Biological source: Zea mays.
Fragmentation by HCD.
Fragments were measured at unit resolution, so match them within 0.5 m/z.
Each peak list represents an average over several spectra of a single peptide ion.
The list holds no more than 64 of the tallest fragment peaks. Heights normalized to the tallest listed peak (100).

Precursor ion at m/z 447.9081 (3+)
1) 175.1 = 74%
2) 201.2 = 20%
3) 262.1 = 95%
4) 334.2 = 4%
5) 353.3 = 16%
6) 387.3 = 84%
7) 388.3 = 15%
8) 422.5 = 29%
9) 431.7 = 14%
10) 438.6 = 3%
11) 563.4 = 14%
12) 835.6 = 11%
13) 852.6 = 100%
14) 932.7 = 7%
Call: FNMPSQHIVIR
Reliability: fairly confident
Calculated mass: 1340.7023 Da | Intensity explained: 83% | Bond coverage: 5 of 10 | Order not shown by the fragments: F1-N2, M3-P4, S5-Q6, H7-I8, V9-I10
Peak identities: 175.1 (y1), 262.1 (b2), 353.3 (b6^2+), 387.3 (y3), 388.3 (y3 M+1), 835.6 (y7-NH3), 852.6 (y7), 932.7 (y8-NH3)